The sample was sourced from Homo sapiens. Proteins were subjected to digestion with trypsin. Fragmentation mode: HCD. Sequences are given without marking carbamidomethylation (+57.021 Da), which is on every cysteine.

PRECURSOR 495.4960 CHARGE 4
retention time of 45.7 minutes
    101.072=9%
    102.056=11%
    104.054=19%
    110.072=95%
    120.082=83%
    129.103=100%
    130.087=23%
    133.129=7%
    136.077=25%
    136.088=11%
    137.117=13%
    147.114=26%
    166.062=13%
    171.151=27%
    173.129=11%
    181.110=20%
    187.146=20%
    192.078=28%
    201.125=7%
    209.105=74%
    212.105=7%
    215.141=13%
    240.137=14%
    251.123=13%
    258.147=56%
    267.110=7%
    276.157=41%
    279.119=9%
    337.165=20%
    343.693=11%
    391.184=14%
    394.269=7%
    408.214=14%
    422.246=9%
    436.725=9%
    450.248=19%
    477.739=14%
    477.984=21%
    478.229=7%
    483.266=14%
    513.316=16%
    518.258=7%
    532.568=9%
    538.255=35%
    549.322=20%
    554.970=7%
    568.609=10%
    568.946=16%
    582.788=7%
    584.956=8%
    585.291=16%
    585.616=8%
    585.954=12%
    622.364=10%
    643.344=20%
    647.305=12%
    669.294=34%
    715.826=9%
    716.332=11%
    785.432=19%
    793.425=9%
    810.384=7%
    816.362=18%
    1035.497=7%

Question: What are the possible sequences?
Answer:
1. AHQLVHEGYKFMFDEK | firm

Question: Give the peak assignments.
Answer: 101.072 Imm-Q, 102.056 Imm-E, 104.054 Imm-M, 110.072 Imm-H, 120.082 Imm-F, 129.103 y1-H2O, 130.087 y1-NH3, 136.077 Imm-Y, 147.114 y1, 181.110 a2, 209.105 b2, 251.123 int. FM-CO, 258.147 y2-H2O, 267.110 int. HE, 276.157 y2, 279.119 int. FM, 337.165 b3, 343.693 b6 2+, 391.184 y3, 408.214 b7 2+, 436.725 b8 2+, 450.248 b4, 477.739 y15 4+, 518.258 b9 2+, 538.255 y4, 549.322 b5, 568.609 b14 3+, 568.946 b14 3+ iso1, 647.305 y10 2+, 669.294 y5, 715.826 y11 2+, 716.332 y11 2+ iso1, 816.362 y6, 1035.497 b9